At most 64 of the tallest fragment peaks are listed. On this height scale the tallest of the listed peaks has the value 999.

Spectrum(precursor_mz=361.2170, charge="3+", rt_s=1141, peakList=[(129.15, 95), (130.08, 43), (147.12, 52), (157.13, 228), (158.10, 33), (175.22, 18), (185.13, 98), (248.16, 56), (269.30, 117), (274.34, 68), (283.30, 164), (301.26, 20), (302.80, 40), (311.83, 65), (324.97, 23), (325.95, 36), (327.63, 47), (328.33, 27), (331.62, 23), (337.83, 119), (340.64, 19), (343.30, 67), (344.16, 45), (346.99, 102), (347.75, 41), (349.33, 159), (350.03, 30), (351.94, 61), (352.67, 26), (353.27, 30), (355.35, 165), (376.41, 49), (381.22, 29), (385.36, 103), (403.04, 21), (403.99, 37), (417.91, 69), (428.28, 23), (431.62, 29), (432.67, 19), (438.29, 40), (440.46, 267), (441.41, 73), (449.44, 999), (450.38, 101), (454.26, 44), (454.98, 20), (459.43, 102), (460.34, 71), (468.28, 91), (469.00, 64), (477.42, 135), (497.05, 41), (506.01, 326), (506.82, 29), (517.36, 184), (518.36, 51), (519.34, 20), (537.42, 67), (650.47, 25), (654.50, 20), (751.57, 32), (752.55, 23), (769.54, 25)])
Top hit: ALKDHGVITK
ID confidence: firm
Elemental formula: C48H84N14O14 | Calculated mass: 1080.6291 Da | Mass error: +0.0 ppm | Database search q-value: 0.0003 | Stretches of unproven order: G6-I8
Peak assignments: 147.12: y1; 248.16: y2; 517.36: y5; 654.50: y6; 769.54: y7; 385.36: y7^2; 449.44: y8^2; 506.01: y9^2; 337.83: y9^3; 185.13: b2; 428.28: b4; 283.30: b5^2; 417.91: b8^2; 468.28: b9^2; 129.15: y1-H2O; 343.30: y3-H2O; 440.46: y8-H2O^2; 459.43: b9-H2O^2; 157.13: a2 or b3^2; 355.35: prec-H2O^3; 518.36: y5 isotope

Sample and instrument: Sample from Clostridioides difficile 050-P50-2011. The study examines how Clostridioides difficile adapts to iron limitation and what role the ferric uptake regulator Fur plays, using transcriptomics, proteomics and metabolomics. Wild type and a fur mutant were grown in minimal medium with low (0.2 µM) or high (15 µM) iron and harvested in exponential phase. The digestion used trypsin. Spectra were recorded on LTQ Orbitrap Elite using CID fragmentation. Fragment tolerance: 0.5 m/z.